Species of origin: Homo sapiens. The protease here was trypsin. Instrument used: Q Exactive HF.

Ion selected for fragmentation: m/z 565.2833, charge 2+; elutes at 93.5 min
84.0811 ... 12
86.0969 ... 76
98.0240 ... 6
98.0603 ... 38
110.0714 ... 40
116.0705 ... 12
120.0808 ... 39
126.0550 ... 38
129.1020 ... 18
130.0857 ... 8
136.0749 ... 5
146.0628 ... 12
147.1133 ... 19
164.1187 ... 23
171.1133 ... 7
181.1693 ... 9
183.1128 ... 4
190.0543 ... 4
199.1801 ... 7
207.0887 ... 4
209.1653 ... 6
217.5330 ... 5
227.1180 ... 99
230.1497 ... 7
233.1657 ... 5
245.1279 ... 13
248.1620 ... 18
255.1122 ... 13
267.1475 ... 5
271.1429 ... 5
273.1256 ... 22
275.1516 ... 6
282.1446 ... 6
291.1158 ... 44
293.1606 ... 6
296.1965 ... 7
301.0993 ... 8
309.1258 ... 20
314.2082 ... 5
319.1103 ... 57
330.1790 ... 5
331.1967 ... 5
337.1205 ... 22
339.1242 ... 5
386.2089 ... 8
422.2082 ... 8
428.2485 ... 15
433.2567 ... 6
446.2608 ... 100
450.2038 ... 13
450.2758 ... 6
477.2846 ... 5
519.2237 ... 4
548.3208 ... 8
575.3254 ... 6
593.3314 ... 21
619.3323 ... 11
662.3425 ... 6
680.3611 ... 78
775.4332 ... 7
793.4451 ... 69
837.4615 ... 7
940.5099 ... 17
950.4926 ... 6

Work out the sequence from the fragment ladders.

Converting the precursor at m/z 565.2833 (2+) to neutral mass gives 1128.552 Da.

y ladder from the C-terminus, baseline water + proton = 19.018:
y1 147.1133: +128.0955 = K
y2 248.1620: +101.0487 = T
y4 446.2608: +198.0988 = a gap that could be P + T
y5 593.3314: +147.0706 = F
y6 680.3611: +87.0297 = S
y7 793.4451: +113.0840 = L/I
y8 940.5099: +147.0648 = F
Remainder from the last y ion to MH+: 189.05 = M(+15.99) with the terminal +42.01

From a start of one proton (1.007), the b ions read from the N-terminal end:
b1 190.0543: +189.0470 = M(+15.99) with the terminal +42.01
b2 337.1205: +147.0662 = F
b3 450.2038: +113.0833 = L/I

Together the steps give (ac)-M(ox)FLSF(198.0988 Da)TK, with each open stretch written as its mass. I and L are not distinguished.

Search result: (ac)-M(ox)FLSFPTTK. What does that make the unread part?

The gap of 198.0988 is PT, calculated 198.100.
Whole peptide: calculated 1128.553 Da, measured 1128.552.

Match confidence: probable, 90%
Fragment annotation: 84.0811 K-NH3 immonium; 86.0969 L/I immonium; 120.0808 F immonium; 129.1020 y1-H2O; 130.0857 y1-NH3; 147.1133 y1; 190.0543 b1; 230.1497 y2-H2O; 245.1279 internal-FP; 248.1620 y2; 273.1256 b2-CH4SO; 309.1258 a2; 319.1103 b2-H2O; 331.1967 y3-H2O; 337.1205 b2; 386.2089 b3-CH4SO; 422.2082 a3; 428.2485 y4-H2O; 446.2608 y4; 450.2038 b3; 519.2237 b4-H2O; 575.3254 y5-H2O; 593.3314 y5; 662.3425 y6-H2O; 680.3611 y6; 775.4332 y7-H2O; 793.4451 y7; 940.5099 y8